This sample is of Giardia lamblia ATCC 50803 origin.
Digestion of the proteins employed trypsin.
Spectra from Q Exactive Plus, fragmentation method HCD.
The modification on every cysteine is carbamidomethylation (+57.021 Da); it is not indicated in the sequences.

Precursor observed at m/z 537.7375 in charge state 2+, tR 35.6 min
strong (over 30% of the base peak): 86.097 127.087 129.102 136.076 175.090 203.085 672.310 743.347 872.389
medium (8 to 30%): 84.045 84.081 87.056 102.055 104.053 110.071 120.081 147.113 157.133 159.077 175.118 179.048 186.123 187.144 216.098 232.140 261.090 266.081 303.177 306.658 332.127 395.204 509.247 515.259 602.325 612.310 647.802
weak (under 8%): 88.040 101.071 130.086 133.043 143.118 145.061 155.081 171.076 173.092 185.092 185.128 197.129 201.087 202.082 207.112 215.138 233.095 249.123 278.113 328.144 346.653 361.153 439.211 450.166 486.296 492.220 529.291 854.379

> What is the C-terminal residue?
Arginine (R)

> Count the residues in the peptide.
9 residues long.

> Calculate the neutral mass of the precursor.
Take the m/z, subtract 1.00728, multiply what remains by 2, and you get 1073.460 Da.

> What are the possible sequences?
AMEAYNYGR
Reliability: 99%

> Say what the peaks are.
175.12 [y1]; 232.14 [y2]; 395.20 [y3]; 509.25 [y4]; 672.31 [y5]; 743.35 [y6]; 872.39 [y7]; 203.09 [b2]; 332.13 [b3]; 492.22 [y4-NH3]; 328.14 [y5-NH3^2]; 854.38 [y7-H2O]; 175.09 [a2]; 173.09 [int(EA-CO)]; 201.09 [int(EA)]; 233.10 [int(ME-CO)]; 261.09 [int(ME)]; 278.11 [int(YN)]; 84.05 [imm(E-H2O)]; 87.06 [imm(N)]; 102.06 [imm(E)]; 104.05 [imm(M)]; 136.08 [imm(Y)]